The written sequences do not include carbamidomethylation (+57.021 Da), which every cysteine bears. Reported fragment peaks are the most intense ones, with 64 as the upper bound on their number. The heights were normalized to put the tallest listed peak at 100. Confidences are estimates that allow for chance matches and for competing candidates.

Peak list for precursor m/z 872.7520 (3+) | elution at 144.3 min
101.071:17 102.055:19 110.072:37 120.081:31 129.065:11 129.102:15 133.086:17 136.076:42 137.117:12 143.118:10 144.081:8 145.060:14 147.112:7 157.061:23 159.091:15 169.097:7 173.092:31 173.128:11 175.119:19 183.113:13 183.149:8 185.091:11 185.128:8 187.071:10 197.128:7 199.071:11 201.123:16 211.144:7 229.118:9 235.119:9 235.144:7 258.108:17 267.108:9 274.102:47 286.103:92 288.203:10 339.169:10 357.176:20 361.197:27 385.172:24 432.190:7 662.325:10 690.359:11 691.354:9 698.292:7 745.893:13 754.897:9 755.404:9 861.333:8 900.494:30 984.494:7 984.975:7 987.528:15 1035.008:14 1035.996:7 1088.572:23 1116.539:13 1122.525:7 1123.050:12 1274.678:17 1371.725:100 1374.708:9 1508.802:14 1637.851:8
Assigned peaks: 175.119 y1, 361.197 y2, 690.359 y5, 900.494 y7, 987.528 y8, 1088.572 y9, 1274.678 y11, 1371.725 y12, 1508.802 y13, 754.897 y13²⁺, 1637.851 y14, 745.893 y13-H2O²⁺, 339.169 internal QVE-H2O, 357.176 internal QVE, 101.071 immonium Q, 102.055 immonium E, 110.072 immonium H, 136.076 immonium Y, 159.091 immonium W, 755.404 y13²⁺ iso1
Suggested sequence: [Acetyl]-GEVYTCQVEHPSVTSPLTVEWR - 90%
Elemental formula: C115H174N30O38S
Calculated monoisotopic mass: 2615.2326 Da
Precursor error: +0.6 ppm
Explained intensity: 42%
Cleavages seen: 10 of 21
Measured neutral mass: 2615.234 Da
Residues whose order the peaks leave open: G1-V8, S12-V13, P16-L17, T18-E20

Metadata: The material is from Homo sapiens. Sample details: material: breast tumour tissue (FFPE) spiked with super-SILAC mix. These are HCD spectra.